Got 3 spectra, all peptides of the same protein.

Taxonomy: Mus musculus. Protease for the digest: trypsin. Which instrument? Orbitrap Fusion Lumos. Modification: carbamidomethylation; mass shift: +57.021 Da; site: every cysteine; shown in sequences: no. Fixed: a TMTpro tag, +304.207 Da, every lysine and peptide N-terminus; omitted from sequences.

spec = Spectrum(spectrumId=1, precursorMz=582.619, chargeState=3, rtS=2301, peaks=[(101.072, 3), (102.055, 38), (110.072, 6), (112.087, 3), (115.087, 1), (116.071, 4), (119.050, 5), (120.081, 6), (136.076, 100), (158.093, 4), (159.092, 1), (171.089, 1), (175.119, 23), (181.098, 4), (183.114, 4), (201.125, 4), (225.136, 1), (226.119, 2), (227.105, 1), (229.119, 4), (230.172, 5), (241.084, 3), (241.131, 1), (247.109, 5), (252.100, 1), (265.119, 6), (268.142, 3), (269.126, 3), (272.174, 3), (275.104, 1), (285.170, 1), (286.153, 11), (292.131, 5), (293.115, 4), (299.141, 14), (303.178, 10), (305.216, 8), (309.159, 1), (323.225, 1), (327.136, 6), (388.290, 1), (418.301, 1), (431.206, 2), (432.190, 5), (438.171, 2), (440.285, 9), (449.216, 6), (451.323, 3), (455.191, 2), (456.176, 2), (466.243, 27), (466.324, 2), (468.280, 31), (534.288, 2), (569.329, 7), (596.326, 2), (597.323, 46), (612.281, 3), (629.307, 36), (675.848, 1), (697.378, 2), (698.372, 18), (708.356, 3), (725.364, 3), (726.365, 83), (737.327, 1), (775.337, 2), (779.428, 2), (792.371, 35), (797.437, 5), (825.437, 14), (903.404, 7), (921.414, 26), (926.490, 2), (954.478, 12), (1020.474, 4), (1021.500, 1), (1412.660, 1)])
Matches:
#1 YEEVEYYYQR	secure, 99%
Interpreted peaks: {"101.07": "imm(Q)", "102.06": "imm(E)", "112.09": "imm(R-NH3)", "136.08": "imm(Y)", "158.09": "y1-NH3", "175.12": "y1", "201.13": "EV-CO internal", "229.12": "EV internal", "265.12": "EY-CO internal", "275.10": "EY-H2O internal", "285.17": "y2-H2O", "286.15": "y2-NH3", "292.13": "YQ internal", "293.12": "EY internal", "299.14": "YY-CO internal", "303.18": "y2", "305.22": "whole tag", "327.14": "YY internal", "438.17": "EYY-H2O internal", "440.29": "a1", "449.22": "y3-NH3", "455.19": "YYQ internal", "456.18": "EYY internal", "466.24": "y3", "468.28": "b1", "569.33": "a2", "597.32": "b2", "612.28": "y4-NH3", "629.31": "y4", "698.37": "a3", "708.36": "b3-H2O", "726.37": "b3", "775.34": "y5-NH3", "792.37": "y5", "797.44": "a4", "825.44": "b4", "903.40": "y6-H2O", "921.41": "y6", "954.48": "b5", "1020.47": "y7"}

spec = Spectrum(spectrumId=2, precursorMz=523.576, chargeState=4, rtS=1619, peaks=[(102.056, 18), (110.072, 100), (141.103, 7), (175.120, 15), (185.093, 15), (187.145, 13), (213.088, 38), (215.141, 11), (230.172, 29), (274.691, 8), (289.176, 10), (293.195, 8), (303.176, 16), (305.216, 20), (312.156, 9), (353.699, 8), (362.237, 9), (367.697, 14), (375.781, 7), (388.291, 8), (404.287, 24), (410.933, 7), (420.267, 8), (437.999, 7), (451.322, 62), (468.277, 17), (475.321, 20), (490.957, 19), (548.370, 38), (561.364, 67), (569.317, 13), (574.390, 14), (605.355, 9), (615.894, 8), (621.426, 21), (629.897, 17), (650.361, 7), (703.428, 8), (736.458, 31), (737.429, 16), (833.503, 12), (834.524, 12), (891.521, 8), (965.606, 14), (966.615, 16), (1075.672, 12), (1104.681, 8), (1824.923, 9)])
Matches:
#1 VLGKDHPDVAK	secure, 99%
Interpreted peaks: {"110.07": "imm(H)", "185.09": "PD-CO internal", "213.09": "PD internal", "305.22": "whole tag", "312.16": "PDV internal", "404.29": "b1", "420.27": "b6 3+", "451.32": "y1", "490.96": "b8 3+", "561.36": "b5 2+", "574.39": "b3", "621.43": "y3", "629.90": "b6 2+", "736.46": "y4", "833.50": "y5", "1104.68": "b5-NH3"}

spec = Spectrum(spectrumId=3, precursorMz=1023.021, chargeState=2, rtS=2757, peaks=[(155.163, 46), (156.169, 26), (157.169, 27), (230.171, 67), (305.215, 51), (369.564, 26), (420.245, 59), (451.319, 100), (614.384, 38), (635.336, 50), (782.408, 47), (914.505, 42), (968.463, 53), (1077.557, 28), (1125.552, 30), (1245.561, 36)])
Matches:
#1 DGSAFGEYGGWYK	secure, 99%
Interpreted peaks: {"305.22": "whole tag", "420.25": "b1", "451.32": "y1", "614.38": "y2", "635.34": "b4", "782.41": "b5", "914.51": "y5", "968.46": "b7", "1077.56": "y6", "1245.56": "b10"}

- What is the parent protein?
  Kinesin light chain 1 (Klc1, O88447).

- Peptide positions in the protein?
  VLGKDHPDVAK (328-338), YEEVEYYYQR (353-362), DGSAFGEYGGWYK (441-453).

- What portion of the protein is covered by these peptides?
  Sequence coverage is 6% (34 of 541 residues).